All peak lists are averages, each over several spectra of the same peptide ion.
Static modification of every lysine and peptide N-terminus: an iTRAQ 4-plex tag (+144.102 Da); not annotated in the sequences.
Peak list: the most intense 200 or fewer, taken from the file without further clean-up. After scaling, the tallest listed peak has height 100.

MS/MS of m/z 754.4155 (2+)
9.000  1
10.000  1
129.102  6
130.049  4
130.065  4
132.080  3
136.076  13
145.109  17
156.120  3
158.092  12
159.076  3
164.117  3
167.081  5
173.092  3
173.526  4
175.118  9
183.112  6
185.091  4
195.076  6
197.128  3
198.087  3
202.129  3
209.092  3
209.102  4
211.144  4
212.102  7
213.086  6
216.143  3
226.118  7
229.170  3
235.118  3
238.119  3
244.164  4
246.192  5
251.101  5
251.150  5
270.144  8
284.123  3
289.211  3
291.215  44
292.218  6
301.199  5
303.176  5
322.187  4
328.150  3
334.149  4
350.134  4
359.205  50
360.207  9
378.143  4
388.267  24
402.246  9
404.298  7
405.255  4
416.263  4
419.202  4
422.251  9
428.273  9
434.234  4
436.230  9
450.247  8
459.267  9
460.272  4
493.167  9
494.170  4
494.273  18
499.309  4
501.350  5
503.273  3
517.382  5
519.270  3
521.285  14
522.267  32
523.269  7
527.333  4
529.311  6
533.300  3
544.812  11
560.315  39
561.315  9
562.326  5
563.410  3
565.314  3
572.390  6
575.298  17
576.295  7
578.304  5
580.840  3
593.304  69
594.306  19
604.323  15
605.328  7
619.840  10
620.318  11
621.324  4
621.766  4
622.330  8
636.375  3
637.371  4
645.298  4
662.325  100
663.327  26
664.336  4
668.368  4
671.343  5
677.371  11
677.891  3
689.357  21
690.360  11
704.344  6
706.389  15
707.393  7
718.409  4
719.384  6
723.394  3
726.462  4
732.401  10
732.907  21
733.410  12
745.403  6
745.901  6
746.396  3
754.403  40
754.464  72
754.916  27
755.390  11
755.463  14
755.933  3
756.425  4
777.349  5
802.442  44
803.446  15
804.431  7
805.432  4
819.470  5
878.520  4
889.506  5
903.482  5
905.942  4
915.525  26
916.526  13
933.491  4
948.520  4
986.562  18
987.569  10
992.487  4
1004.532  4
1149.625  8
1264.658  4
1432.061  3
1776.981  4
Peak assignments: 175.118 = y1 +R, 402.246 = y4 +IGG, 459.267 = y5 +G, 560.315 = y6 +T, 689.357 = y7 +E, 802.442 = y8 +I, 915.525 = y9 +I, 986.562 = y10 +A, 1149.625 = y11 +Y, 1264.658 = y12 +D, 359.205 = b2 +VD, 522.267 = b3 +Y, 593.304 = b4 +A, 706.389 = b5 +I, 819.470 = b6 +I, 948.520 = b7 +E, 158.092 = y1-NH3, 671.343 = y7-H2O, 494.273 = a3, 565.314 = a4, 745.403 = p-H2O++, 159.076 = internal TG, 350.134 = internal DYA, 136.076 = immonium Y, 145.109 = cleaved tag, 360.207 = b2 13C, 460.272 = y5 13C, 523.269 = b3 13C, 561.315 = y6 13C, 562.326 = y6 13C2, 594.306 = b4 13C, 690.360 = y7 13C, 707.393 = b5 13C, 745.901 = p-H2O++ 13C, 746.396 = p-H2O++ 13C2, 803.446 = y8 13C, 916.526 = y9 13C, 987.569 = y10 13C
Sequence: VDYAIIETGIGGR
Est. probability: 0.99
Mods: only the fixed ones | Cleavages seen: 10 of 12

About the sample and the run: Sample organism: Plasmodium falciparum. Fragmentation technique: HCD.